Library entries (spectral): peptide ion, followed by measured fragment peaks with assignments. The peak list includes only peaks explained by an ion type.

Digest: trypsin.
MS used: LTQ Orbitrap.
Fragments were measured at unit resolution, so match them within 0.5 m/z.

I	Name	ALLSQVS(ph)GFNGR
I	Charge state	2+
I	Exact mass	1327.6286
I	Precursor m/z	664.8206
x:346.22; intensity:33.0; label:y3
x:385.36; intensity:14.2; label:b4
x:516.44; intensity:38.2; label:y9++
x:523.90; intensity:51.8; label:y10-H3PO4++
x:550.33; intensity:44.1; label:y5
x:572.76; intensity:58.4; label:y10++
x:655.70; intensity:100.0; label:precursor-H2O++
x:717.34; intensity:82.9; label:y6
x:816.49; intensity:53.6; label:y7
x:846.43; intensity:14.1; label:y8-H3PO4
x:885.63; intensity:33.3; label:b9-H3PO4
x:933.55; intensity:44.2; label:y9-H3PO4
x:934.40; intensity:15.9; label:y9-H3PO4 13C
x:999.58; intensity:18.4; label:b10-H3PO4
x:1031.55; intensity:93.8; label:y9
x:1032.51; intensity:17.4; label:y9 13C
x:1097.56; intensity:12.4; label:b10
How sure: 0.99